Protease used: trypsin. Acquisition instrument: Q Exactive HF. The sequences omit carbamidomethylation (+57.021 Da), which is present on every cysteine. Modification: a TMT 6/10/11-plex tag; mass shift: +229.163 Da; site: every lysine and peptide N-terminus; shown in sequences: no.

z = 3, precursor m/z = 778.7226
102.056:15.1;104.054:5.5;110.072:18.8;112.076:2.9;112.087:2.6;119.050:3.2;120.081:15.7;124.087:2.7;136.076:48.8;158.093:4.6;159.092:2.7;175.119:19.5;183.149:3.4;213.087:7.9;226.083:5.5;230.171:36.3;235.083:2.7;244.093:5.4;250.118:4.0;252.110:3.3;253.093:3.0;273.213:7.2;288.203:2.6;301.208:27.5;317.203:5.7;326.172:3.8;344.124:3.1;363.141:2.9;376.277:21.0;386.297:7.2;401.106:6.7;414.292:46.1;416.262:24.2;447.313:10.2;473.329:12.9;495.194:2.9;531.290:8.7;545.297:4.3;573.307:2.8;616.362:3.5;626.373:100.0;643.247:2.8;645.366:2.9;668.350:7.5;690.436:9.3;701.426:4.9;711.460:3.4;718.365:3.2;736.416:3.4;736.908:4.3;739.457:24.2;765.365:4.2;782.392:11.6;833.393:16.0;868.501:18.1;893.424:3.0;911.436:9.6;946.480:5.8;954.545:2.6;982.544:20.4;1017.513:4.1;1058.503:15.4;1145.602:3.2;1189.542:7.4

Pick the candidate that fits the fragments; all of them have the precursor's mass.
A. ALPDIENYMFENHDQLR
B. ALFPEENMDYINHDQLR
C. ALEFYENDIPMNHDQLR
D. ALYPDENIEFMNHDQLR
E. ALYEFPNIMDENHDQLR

A, that is, ALPDIENYMFENHDQLR.

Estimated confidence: high, 99%
Ion assignments: 175.12 (y1), 288.20 (y2), 416.26 (y3), 531.29 (y4), 668.35 (y5), 782.39 (y6), 911.44 (y7), 1058.50 (y8), 1189.54 (y9), 301.21 (b1), 414.29 (b2), 626.37 (b4), 739.46 (b5), 868.50 (b6), 982.54 (b7), 1145.60 (b8), 158.09 (y1-17), 765.37 (y6-17), 893.42 (y7-18), 273.21 (a1), 386.30 (a2), 711.46 (a5), 954.55 (a7), 213.09 (int PD), 226.08 (int EN-18), 244.09 (int EN), 252.11 (int NH), 253.09 (int HD), 326.17 (int LPD), 495.19 (int NHDQ), 102.06 (Imm-E), 104.05 (Imm-M), 110.07 (Imm-H), 112.09 (Imm-R-17), 120.08 (Imm-F), 136.08 (Imm-Y), 230.17 (tag ion)